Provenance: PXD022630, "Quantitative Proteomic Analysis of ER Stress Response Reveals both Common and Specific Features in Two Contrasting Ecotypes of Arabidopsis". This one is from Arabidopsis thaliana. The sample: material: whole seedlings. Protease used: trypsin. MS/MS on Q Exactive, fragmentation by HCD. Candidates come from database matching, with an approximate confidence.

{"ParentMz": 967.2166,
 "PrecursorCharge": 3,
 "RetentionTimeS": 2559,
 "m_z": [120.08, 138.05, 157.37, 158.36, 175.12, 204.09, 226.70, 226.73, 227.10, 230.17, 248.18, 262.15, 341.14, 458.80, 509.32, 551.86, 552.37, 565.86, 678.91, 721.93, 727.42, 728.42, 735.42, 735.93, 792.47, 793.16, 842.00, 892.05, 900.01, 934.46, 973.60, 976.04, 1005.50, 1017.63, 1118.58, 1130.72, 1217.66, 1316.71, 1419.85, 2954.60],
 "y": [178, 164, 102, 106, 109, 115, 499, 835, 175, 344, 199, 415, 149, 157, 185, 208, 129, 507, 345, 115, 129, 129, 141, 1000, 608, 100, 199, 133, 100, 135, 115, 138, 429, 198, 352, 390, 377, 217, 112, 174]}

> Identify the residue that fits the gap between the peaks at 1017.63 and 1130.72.
The separation is 113.09, consistent with leucine or isoleucine (L/I) at residue mass 113.08.

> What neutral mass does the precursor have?
With 1.00728 as the proton mass, (m/z − 1.00728) × 3 = 2898.628 Da.

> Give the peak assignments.
y1 +R = 175.12 | y2 +S = 262.15 | y8 = 934.46 | y9 +A = 1005.50 | y10 +I = 1118.58 | y11 +V = 1217.66 | y12 +V = 1316.71 | b4²⁺ = 458.80 | b5 +T = 1017.63 | b5²⁺ = 509.32 | b6 +L = 1130.72 | b6²⁺ = 565.86 | b8²⁺ +PE = 678.91 | b9²⁺ +N = 735.93 | b10²⁺ +I = 792.47 | b11²⁺ +V = 842.00 | b9-NH3²⁺ = 727.42 | internal PE = 227.10 | internal PEN = 341.14 | intact tag = 230.17

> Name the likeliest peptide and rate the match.
[TMT6plex]-SK[TMT6plex]LETLPENIVVIASQTQLDSR (prob. 0.99)